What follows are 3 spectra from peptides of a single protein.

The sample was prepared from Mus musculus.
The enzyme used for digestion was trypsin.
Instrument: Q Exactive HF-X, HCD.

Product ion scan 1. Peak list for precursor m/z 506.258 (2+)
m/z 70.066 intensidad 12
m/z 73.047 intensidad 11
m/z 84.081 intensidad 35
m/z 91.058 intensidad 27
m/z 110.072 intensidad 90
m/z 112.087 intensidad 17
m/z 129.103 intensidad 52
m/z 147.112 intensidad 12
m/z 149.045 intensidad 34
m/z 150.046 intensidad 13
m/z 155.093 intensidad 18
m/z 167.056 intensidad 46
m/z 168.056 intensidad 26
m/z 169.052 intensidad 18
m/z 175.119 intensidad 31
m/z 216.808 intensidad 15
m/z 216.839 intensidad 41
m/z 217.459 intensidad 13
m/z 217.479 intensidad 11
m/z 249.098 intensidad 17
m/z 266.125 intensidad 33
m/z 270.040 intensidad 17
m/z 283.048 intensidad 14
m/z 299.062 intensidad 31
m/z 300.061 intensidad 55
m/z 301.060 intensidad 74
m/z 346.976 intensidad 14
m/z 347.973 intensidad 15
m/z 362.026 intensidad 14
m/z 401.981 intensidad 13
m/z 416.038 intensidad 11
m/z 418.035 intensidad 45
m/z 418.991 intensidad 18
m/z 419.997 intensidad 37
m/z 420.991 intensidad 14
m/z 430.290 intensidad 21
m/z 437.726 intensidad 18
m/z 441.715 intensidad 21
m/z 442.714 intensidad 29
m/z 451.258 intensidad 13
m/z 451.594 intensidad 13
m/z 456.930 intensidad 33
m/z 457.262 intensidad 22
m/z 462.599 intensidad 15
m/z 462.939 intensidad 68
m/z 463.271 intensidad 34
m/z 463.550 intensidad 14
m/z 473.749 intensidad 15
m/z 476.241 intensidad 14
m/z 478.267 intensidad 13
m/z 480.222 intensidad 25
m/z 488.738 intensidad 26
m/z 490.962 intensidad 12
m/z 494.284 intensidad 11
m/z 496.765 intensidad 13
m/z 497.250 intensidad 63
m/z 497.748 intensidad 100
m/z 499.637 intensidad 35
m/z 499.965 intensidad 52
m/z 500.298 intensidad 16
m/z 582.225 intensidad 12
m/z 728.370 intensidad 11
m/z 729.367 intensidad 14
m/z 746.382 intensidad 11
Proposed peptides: {"HQSNDRVR": "probable, 85%"}
What each peak is: 175.119 -> y1, 430.290 -> y3, 746.382 -> y6, 437.726 -> y7++, 266.125 -> b2, 582.225 -> b5, 728.370 -> y6-H2O, 729.367 -> y6-NH3, 249.098 -> b2-NH3, 497.250 -> p-H2O++, 497.748 -> p-NH3++, 110.072 -> imm H, 112.087 -> imm R-NH3

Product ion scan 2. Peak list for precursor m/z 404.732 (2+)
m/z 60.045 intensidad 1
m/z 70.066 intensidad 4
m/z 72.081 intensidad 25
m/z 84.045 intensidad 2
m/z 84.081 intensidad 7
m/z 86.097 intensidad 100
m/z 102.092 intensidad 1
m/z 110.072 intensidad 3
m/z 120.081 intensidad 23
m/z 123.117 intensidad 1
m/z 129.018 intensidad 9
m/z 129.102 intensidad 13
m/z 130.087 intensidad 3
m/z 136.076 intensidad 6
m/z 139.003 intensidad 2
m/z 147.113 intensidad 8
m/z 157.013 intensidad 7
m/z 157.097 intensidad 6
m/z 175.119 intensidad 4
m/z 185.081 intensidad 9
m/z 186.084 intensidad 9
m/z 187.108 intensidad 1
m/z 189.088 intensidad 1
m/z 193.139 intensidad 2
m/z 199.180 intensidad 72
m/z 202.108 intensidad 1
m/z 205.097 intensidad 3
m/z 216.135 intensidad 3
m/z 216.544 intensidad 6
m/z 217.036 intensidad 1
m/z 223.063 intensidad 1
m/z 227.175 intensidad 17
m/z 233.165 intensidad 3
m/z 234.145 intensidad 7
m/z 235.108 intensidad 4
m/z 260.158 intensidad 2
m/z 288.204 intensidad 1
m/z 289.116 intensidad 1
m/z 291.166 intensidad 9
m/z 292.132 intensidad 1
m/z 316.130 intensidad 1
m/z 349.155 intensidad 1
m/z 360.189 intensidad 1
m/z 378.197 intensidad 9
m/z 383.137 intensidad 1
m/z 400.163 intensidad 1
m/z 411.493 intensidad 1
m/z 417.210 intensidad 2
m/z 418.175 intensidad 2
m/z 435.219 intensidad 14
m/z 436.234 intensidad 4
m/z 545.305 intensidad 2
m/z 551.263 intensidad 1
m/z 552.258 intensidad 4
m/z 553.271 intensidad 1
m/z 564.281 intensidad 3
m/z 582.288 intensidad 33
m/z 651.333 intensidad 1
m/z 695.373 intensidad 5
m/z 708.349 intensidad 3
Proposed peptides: {"LLFGSGSK": "confident, 99%"}
What each peak is: 147.113 -> y1, 234.145 -> y2, 291.166 -> y3, 378.197 -> y4, 435.219 -> y5, 582.288 -> y6, 695.373 -> y7, 227.175 -> b2, 129.102 -> y1-H2O, 130.087 -> y1-NH3, 216.135 -> y2-H2O, 360.189 -> y4-H2O, 417.210 -> y5-H2O, 564.281 -> y6-H2O, 199.180 -> a2, 205.097 -> internal-FG, 289.116 -> internal-GSGS, 292.132 -> internal-FGS, 60.045 -> imm S, 84.081 -> imm K-NH3, 86.097 -> imm L/I, 120.081 -> imm F

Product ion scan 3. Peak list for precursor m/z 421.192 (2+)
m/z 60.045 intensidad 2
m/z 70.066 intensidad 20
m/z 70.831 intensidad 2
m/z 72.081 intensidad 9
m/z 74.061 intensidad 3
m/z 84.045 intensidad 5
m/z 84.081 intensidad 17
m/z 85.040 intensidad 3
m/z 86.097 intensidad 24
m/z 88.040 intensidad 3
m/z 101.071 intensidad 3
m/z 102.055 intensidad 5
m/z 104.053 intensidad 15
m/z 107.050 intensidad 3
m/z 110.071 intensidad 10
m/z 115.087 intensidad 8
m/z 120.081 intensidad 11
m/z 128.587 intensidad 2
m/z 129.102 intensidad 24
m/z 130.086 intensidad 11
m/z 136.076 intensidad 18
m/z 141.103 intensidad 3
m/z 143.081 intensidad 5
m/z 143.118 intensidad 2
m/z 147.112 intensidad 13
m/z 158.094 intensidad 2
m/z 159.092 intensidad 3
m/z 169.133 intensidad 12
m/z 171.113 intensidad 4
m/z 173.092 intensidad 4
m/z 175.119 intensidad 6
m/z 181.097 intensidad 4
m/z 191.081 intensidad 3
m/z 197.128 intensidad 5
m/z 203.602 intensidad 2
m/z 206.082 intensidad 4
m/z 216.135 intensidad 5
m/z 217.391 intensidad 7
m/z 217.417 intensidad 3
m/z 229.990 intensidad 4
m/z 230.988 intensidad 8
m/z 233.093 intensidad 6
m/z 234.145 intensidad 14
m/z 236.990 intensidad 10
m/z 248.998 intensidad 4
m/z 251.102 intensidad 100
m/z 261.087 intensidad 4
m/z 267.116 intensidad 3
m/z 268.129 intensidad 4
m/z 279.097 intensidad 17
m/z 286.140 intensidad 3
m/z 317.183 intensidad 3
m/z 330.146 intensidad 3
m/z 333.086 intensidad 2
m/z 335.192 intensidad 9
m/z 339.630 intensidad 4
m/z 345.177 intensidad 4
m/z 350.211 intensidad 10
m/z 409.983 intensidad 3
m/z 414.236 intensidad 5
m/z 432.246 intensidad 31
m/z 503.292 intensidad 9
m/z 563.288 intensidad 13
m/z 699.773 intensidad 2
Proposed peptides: {"DYMPTSK": "confident, 99%"}
What each peak is: 147.112 -> y1, 234.145 -> y2, 335.192 -> y3, 432.246 -> y4, 563.288 -> y5, 279.097 -> b2, 129.102 -> y1-H2O, 130.086 -> y1-NH3, 216.135 -> y2-H2O, 317.183 -> y3-H2O, 414.236 -> y4-H2O, 261.087 -> b2-H2O, 88.040 -> a1, 251.102 -> a2, 268.129 -> internal-PTS-H2O, 286.140 -> internal-PTS, 330.146 -> internal-MPT, 60.045 -> imm S, 70.066 -> imm P, 74.061 -> imm T, 84.081 -> imm K-NH3, 104.053 -> imm M, 136.076 -> imm Y

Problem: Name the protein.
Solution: Telomerase-binding protein EST1A (Smg6, P61406).

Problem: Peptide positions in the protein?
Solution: HQSNDRVR (202-209), LLFGSGSK (433-440), DYMPTSK (1369-1375).

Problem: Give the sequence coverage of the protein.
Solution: Coverage = 23/1418 residues = 2%.